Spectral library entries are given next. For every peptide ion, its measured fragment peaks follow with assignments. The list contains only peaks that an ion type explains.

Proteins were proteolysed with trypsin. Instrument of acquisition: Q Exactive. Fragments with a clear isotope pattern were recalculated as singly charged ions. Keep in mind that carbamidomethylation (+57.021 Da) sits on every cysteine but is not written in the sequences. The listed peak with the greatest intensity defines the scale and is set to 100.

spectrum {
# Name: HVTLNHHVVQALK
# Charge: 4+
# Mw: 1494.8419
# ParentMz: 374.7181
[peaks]
101.071  5 = imm Q
110.071  100 = imm H
129.102  42 = y1-H2O
130.086  28 = y1-NH3
147.112  34 = y1
201.122  5 = int(VT)
209.139  20 = a2
237.134  25 = b2
260.196  8 = y2
331.233  5 = y3
338.183  7 = b3
442.264  10 = y4-NH3
461.241  5 = b8-NH3^2
469.751  5 = b8^2
685.340  6 = b6-NH3
702.362  28 = b6
811.429  16 = a7
839.425  44 = b7
}
Conf.: 0.99

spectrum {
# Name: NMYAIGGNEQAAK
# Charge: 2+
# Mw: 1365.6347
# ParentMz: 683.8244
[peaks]
104.053  8 = imm M
129.102  7 = y1-H2O
130.086  7 = y1-NH3
136.075  72 = imm Y
147.113  12 = y1
207.112  12 = int(YA-CO)
218.095  71 = a2
218.149  10 = y2
229.064  7 = b2-NH3
235.107  14 = int(YA)
246.090  68 = b2
267.115  5 = int(MY-CO)
289.186  11 = y3
295.111  5 = int(MY)
358.134  6 = int(GGNE)
366.149  9 = int(MYA)
391.141  7 = b3-H2O
392.126  10 = b3-NH3
400.218  6 = y4-NH3
409.153  86 = b3
417.246  10 = y4
480.188  27 = b4
717.348  15 = y7
774.371  100 = y8
887.454  42 = y9
958.490  31 = y10
1121.546  21 = y11
}
Conf.: 0.99

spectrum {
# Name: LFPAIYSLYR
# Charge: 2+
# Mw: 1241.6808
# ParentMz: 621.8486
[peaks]
120.081  70 = imm F
136.075  28 = imm Y
141.102  57 = int(PA-CO)
158.092  4 = y1-NH3
169.097  100 = int(PA)
173.129  8 = int(SL-CO)
175.118  24 = y1
183.113  3 = int(SL-H2O)
201.123  7 = int(SL)
233.164  52 = a2
261.158  8 = b2
282.180  23 = int(PAI)
316.165  2 = int(FPA)
321.155  6 = y2-NH3
338.182  3 = y2
445.245  3 = int(PAIY)
451.265  4 = y3
538.298  22 = y4
701.358  74 = y5
814.443  66 = y6
885.479  51 = y7
982.532  94 = y8
}
Conf.: 0.99